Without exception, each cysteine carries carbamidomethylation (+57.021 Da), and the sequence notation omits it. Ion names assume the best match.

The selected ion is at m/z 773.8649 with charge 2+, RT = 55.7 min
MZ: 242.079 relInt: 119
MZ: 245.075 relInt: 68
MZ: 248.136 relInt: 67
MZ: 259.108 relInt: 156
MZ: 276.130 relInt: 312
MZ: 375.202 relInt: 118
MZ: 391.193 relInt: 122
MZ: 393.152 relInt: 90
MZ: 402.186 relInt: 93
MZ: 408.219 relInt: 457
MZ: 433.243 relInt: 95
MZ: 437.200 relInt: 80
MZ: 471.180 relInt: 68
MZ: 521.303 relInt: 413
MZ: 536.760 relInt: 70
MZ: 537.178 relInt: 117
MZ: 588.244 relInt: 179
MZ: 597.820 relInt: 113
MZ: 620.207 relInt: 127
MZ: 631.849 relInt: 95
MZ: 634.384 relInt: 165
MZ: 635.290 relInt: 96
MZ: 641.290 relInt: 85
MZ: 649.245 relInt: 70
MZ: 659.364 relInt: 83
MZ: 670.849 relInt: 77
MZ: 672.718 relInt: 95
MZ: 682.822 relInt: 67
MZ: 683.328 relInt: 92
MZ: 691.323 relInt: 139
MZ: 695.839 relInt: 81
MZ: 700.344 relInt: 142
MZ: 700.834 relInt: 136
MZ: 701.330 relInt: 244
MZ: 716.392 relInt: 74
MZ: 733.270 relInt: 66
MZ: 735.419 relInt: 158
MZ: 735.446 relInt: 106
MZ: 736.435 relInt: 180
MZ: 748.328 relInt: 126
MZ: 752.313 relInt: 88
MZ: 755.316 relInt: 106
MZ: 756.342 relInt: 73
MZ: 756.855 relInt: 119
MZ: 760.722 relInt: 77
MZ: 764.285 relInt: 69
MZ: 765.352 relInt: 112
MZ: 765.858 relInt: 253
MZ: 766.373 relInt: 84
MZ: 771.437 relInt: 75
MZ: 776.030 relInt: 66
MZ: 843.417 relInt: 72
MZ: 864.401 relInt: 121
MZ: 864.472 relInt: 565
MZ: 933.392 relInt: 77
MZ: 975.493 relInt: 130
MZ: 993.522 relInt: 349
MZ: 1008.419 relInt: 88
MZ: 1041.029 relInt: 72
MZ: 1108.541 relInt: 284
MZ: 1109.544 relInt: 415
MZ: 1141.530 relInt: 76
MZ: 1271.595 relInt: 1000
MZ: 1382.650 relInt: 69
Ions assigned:
245.075 → internal DE
248.136 → a2
259.108 → b2-17
276.130 → b2
391.193 → y3-17
408.219 → y3
521.303 → y4
537.178 → internal YDEE
634.384 → y5
691.323 → y11-18(2+)
700.344 → y11(2+)
735.446 → y6
765.352 → precursor-17(2+)
864.472 → y7
975.493 → y8-18
993.522 → y8
1008.419 → b8-18
1108.541 → y9
1271.595 → y10
1382.650 → y11-17
Best match: FQYDEETLLNFK
Match probability: 99%
PTMs: none
Theoretical neutral mass: 1545.7351 Da
Precursor error: -12.8 ppm
Bonds covered: 9 of 11
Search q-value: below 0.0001
Observed mass: 1545.715 Da

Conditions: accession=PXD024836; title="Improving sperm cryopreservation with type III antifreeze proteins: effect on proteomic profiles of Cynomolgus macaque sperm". Digestion enzyme: trypsin. Acquisition was done on timsTOF Pro.